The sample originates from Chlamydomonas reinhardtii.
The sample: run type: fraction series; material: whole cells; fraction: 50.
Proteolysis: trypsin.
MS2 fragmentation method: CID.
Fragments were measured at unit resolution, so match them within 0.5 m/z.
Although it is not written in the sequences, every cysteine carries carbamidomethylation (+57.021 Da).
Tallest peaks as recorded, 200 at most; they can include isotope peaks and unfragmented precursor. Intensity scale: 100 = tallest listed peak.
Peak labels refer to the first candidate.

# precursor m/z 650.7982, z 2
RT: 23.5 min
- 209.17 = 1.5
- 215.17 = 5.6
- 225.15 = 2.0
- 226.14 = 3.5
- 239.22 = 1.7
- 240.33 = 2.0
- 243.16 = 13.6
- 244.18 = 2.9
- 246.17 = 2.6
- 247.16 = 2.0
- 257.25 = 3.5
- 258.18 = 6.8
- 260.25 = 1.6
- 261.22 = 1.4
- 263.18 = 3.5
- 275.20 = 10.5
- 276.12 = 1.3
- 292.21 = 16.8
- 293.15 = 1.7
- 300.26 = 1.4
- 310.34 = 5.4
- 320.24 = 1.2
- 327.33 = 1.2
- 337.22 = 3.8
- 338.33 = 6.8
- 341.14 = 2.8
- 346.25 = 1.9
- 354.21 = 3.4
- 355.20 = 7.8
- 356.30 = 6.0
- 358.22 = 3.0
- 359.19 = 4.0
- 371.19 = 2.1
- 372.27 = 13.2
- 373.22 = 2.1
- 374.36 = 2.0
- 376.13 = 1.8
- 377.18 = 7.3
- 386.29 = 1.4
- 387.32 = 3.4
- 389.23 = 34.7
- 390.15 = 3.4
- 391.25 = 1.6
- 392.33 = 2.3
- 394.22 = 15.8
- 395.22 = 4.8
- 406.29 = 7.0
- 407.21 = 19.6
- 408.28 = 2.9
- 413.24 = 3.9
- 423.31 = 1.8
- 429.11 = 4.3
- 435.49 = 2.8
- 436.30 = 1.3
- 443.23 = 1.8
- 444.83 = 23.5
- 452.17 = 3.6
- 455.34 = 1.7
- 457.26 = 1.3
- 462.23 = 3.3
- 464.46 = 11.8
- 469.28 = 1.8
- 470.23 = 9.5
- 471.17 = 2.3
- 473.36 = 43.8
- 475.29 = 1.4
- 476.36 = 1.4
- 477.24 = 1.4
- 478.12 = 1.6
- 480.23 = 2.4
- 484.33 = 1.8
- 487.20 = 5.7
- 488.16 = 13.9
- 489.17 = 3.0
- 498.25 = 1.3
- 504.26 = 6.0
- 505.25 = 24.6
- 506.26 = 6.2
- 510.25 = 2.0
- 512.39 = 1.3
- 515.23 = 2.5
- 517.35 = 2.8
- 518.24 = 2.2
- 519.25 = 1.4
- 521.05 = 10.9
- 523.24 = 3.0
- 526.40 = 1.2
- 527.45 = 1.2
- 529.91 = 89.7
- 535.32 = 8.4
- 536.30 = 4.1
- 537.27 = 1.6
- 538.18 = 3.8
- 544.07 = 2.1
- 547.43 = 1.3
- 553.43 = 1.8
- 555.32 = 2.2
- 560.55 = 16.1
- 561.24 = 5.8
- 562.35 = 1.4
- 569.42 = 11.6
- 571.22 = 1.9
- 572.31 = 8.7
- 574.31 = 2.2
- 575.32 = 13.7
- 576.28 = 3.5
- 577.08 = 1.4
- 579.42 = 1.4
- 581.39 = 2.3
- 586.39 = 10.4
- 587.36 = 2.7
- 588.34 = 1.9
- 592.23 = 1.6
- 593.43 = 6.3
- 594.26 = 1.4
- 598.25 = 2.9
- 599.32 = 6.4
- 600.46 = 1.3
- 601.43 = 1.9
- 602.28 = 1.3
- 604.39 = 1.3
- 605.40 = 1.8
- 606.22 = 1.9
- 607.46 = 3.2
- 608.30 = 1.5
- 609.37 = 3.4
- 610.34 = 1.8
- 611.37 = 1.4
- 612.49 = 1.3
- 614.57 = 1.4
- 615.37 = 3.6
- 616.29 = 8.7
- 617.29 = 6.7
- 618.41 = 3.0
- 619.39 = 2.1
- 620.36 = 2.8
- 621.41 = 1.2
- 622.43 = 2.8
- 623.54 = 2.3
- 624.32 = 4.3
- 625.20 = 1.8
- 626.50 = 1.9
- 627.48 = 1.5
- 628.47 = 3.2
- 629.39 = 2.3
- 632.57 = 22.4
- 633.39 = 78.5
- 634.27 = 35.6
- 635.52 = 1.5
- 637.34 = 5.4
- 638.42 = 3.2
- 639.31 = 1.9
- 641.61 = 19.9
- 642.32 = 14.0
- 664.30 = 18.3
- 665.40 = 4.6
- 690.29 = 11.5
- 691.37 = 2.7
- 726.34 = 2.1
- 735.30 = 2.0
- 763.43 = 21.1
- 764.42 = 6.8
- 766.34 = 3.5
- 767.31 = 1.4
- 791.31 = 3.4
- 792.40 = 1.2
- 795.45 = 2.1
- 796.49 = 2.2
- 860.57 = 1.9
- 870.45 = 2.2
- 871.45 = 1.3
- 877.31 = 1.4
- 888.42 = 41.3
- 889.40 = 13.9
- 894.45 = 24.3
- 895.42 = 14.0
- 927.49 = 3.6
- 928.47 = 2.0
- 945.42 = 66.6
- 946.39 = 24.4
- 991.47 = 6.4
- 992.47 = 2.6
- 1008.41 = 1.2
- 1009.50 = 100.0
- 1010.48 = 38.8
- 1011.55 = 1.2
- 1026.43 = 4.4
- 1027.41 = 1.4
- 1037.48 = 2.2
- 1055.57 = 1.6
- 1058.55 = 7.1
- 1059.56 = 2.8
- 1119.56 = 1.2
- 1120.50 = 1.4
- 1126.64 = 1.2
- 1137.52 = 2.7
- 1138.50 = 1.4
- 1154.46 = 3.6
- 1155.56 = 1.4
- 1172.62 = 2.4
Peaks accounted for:
y2 +KK: 275.20
y3 +M: 406.29
y4 +E: 535.32
y5 +E: 664.30
y6 +V: 763.43
y7 +M: 894.45
y8 +D: 1009.50
y8(2+): 505.25
y9(2+) +Q: 569.42
b2 +YQ: 292.21
b3 +D: 407.21
b4 +M: 538.18
b5 +V: 637.34
b6 +E: 766.34
b7 +E: 895.42
b8 +M: 1026.43
b9 +K: 1154.46
y2-H2O: 257.25
y2-NH3: 258.18
y4-H2O: 517.35
y8-H2O: 991.47
b4-NH3: 521.05
b5-NH3: 620.36
b3-H2O or y3-NH3: 389.23
b3 iso1: 408.28
b5-NH3 iso1: 621.41
y5 iso1: 665.40
y6 iso1: 764.42
b6 iso1: 767.31
y8 iso1: 1010.48
b8 iso1: 1027.41
b9 iso1: 1155.56
Top candidate: YQDMVEEMKK, probability 0.99
Modified residues: none | Elemental formula: C55H89N13O19S2 | Error: -1.6 ppm | Matched intensity: 30% | Backbone bonds with an ion: 9 of 9 | Protein: 14-3-3-like protein (erb14, Q7X7A7) | Protein's organism: Chlamydomonas reinhardtii | Neutral mass: 1299.582 Da